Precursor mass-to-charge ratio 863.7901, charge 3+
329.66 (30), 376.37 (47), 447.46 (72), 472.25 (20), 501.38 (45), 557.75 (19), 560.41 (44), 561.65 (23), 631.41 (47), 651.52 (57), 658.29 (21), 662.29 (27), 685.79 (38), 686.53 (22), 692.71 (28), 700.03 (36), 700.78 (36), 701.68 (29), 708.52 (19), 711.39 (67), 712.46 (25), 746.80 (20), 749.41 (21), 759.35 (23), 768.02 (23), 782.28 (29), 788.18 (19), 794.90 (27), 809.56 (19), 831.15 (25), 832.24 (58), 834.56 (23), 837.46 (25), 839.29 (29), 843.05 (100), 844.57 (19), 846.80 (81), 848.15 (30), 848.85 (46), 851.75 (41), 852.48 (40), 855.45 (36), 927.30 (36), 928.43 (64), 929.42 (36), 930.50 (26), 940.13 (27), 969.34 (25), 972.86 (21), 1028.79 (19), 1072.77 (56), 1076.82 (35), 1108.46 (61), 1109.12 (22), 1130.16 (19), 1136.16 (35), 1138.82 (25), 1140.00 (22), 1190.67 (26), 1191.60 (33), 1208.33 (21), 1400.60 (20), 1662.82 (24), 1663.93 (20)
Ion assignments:
mz,ion
376.37,y1 +K[TMT6plex]
447.46,y2 +A
560.41,y3 +L
631.41,y4 +A
928.43,y7 +PAE
1190.67,y9 +DM[Oxidation]
940.13,y15 2+
501.38,b3 +[TMT6plex]-EAA
711.39,b5 +PL
700.78,b11 2+
712.46,b5 iso1
929.42,y7 iso1
Best candidate: [TMT6plex]-EAAPLPDVDYVDM[Oxidation]PAEALAK[TMT6plex], probability 0.90
PTMs: a TMT 6/10/11-plex tag on the N-terminus, oxidation on M13 and a TMT 6/10/11-plex tag on K20
Molecular formula: C110[13C]8H187N23[15N]2O37S
Theoretical neutral mass: 2588.3450 Da
Mass error: +1.4 ppm
Intensity explained: 25%
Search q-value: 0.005
From protein: Nucleolar protein 16 (PAPYR_10431, A0ABQ8U613)
Position in protein: 99-118
Taxon: Paratrimastix pyriformis
Residues the ladder does not order: E1-A3, P4-L5, P6-V11, D12-M13, P14-E16

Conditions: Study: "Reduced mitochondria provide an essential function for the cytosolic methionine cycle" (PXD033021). Organism: Paratrimastix pyriformis. Recorded for this sample: material: cells; tmt channels: differential centrifugation subcellular fractions (LOPIT). Proteins were proteolysed with trypsin. Run on Orbitrap Fusion, fragmented with CID. Fragment tolerance: 0.5 m/z.